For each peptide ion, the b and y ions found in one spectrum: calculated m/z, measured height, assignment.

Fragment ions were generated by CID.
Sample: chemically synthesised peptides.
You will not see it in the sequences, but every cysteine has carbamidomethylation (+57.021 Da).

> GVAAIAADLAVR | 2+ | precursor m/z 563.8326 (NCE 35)
175.119 : 10 y1
228.134 : 8 b3
274.187 : 42 y2
299.171 : 22 b4
322.690 : 2 y6^2
345.224 : 23 y3
358.208 : 1 y7^2
412.255 : 42 b5
414.751 : 2 y8^2
450.269 : 4 y9^2
458.309 : 13 y4
483.293 : 43 b6
485.788 : 12 y10^2
535.322 : 13 y11^2
554.330 : 27 b7
573.336 : 32 y5
644.373 : 62 y6
669.357 : 11 b8
715.410 : 100 y7
782.441 : 20 b9
828.494 : 33 y8
853.478 : 50 b10
899.531 : 11 y9
952.546 : 24 b11
970.568 : 7 y10

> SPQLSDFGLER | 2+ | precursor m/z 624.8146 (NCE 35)
185.092 : 1 b2
304.162 : 9 y2
313.151 : 8 b3
412.201 : 2 y7^2
417.246 : 5 y3
426.235 : 25 b4
474.267 : 24 y4
513.267 : 11 b5
532.772 : 21 y9^2
581.299 : 21 y10^2
621.336 : 5 y5
736.362 : 51 y6
775.362 : 5 b7
823.394 : 100 y7
832.384 : 2 b8
936.479 : 48 y8
945.468 : 4 b9
1064.537 : 16 y9
1074.510 : 5 b10

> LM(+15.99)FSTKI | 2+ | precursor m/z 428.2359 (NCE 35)
132.102 : 8 y1
260.197 : 5 y2
261.127 : 21 b2
298.176 : 1 y5^2
361.245 : 3 y3
362.689 : 19 b6^2
371.694 : 100 y6^2
408.195 : 6 b3
448.277 : 7 y4
495.227 : 2 b4
595.345 : 59 y5
596.275 : 20 b5
724.370 : 32 b6
742.380 : 10 y6

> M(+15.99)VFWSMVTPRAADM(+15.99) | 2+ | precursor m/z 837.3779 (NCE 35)
247.111 : 5 b2
281.080 : 3 y2
389.182 : 5 y7^2
394.180 : 14 b3
504.236 : 38 y9^2
547.752 : 5 y10^2
579.255 : 5 y5
580.259 : 14 b4
626.304 : 3 b10^2
640.792 : 3 y11^2
661.823 : 8 b11^2
667.291 : 16 b5
676.308 : 100 y6
697.341 : 8 b12^2
714.326 : 11 y12^2
754.855 : 24 b13^2
763.860 : 5 y13^2
777.356 : 100 y7
798.331 : 14 b6
876.424 : 27 y8
897.400 : 35 b7
998.447 : 54 b8
1007.465 : 16 y9
1094.497 : 43 y10
1095.500 : 11 b9
1251.601 : 3 b10
1280.576 : 19 y11
1393.676 : 8 b12
1427.645 : 11 y12
1508.703 : 8 b13

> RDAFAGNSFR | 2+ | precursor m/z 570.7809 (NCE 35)
175.119 : 17 y1
272.135 : 26 b2
309.653 : 2 b6^2
322.187 : 6 y2
326.164 : 6 y6^2
343.172 : 9 b3
366.675 : 5 b7^2
399.698 : 5 y7^2
409.219 : 12 y3
410.191 : 20 b8^2
435.217 : 5 y8^2
483.725 : 8 b9^2
490.241 : 14 b4
492.730 : 6 y9^2
523.262 : 8 y4
561.278 : 100 b5
580.284 : 8 y5
618.299 : 9 b6
651.321 : 12 y6
732.342 : 67 b7
798.389 : 15 y7
819.374 : 23 b8
869.426 : 56 y8
966.443 : 38 b9
984.453 : 30 y9

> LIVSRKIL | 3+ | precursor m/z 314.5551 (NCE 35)
227.175 : 10 b2
308.711 : 1 y5^2
349.240 : 4 b6^2
358.245 : 100 y6^2
414.787 : 32 y7^2

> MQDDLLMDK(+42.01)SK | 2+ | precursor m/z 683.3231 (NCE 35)
234.145 : 4 y2
260.106 : 16 b2
375.133 : 9 b3
404.250 : 16 y3
438.747 : 1 y7^2
490.160 : 13 b4
519.277 : 44 y4
603.244 : 18 b5
617.803 : 16 y10^2
650.318 : 80 y5
716.328 : 20 b6
763.402 : 70 y6
847.369 : 13 b7
876.486 : 24 y7
962.396 : 9 b8
991.513 : 21 y8
1106.540 : 100 y9
1132.501 : 6 b9
1219.533 : 6 b10
1234.598 : 5 y10